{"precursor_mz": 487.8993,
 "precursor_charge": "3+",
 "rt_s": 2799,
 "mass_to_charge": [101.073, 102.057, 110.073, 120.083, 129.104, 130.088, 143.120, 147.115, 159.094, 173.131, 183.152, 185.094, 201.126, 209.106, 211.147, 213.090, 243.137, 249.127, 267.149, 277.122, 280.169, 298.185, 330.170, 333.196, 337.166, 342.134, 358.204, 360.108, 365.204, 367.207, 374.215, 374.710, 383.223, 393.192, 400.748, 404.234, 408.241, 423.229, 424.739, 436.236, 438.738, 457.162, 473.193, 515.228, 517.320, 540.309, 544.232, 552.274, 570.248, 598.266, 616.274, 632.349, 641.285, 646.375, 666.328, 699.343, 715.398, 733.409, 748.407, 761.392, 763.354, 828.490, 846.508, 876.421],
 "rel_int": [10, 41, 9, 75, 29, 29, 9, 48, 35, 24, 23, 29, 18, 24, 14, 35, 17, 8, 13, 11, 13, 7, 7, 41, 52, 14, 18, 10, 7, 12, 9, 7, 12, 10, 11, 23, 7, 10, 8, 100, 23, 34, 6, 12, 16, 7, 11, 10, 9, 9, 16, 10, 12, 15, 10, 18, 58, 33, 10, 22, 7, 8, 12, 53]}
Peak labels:
147.115 → y1
423.229 → y3
552.274 → y4
699.343 → y5
515.228 → b4
616.274 → b5
763.354 → b6
129.104 → y1-H2O
130.088 → y1-NH3
598.266 → b5-H2O
102.057 → a1
120.083 → immonium F
Interpretation: ERNDTFFEFEK
Reliability: secure
Other possibilities: none
Elemental formula: C66H92N16O22; Monoisotopic mass: 1460.6572 Da; Share of listed intensity explained: 23%; Cleavages seen: 6 of 10; Residues whose order the peaks leave open: E1-D4, F9-E10

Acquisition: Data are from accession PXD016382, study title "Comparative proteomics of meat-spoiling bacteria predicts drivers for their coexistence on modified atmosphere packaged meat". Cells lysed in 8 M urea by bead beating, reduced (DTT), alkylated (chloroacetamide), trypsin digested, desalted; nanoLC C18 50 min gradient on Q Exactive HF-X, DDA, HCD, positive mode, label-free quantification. Sample conditions: material: bacterial cells; medium: meat simulation medium; time: exponential growth phase. Peptides were generated by digestion with trypsin. The mass spectrometer used was Q Exactive HF-X, with HCD as the fragmentation method.